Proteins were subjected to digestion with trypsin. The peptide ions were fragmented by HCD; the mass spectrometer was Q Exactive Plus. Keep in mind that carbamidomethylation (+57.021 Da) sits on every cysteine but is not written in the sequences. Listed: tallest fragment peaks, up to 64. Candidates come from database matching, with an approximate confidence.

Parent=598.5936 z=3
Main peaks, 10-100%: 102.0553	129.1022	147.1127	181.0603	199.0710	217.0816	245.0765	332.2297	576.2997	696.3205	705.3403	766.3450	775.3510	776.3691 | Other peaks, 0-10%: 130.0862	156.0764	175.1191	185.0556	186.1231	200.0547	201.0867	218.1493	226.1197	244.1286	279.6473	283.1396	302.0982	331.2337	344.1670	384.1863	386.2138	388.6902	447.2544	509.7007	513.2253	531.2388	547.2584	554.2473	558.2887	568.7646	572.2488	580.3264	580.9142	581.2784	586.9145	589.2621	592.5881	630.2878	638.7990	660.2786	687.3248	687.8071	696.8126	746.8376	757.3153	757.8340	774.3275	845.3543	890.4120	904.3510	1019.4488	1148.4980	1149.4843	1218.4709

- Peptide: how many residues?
  Peptide length = 16 residues.

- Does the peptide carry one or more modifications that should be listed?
  Modifications to report: none.

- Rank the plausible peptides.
  DEGTDKEENAEEDGKK - 99%

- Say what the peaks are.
  102.06 = immonium E, 129.10 = y1-H2O+, 130.09 = y1-NH3+, 147.11 = y1+, 186.12 = internal GK, 201.09 = internal AE, 217.08 = a2+, 244.13 = internal DK, 245.08 = b2+, 279.65 = y5-H2O++, 302.10 = b3+, 332.23 = y3+, 344.17 = y6-H2O++, 388.69 = y7++, 447.25 = y4+, 509.70 = b9++, 558.29 = y5-H2O+, 576.30 = y5+, 592.59 = prec-H2O+++, 630.29 = y11-NH3++, 638.80 = y11++, 687.32 = y6-H2O+, 687.81 = y12-NH3++, 696.32 = y12++, 705.34 = y6+, 746.84 = y13++, 766.35 = y14-H2O++, 775.35 = y14++, 776.37 = y7+, 890.41 = y8+, 904.35 = b8+, 1019.45 = y9+, 1148.50 = y10+, 1218.47 = b11+

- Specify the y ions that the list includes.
  y1, y3, y4, y5, y6, y7, y8, y9, y10, y11, y12, y13 and y14.

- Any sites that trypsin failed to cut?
  After K6 and K15; 2 in total.

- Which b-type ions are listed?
  b2, b3, b8, b9 and b11.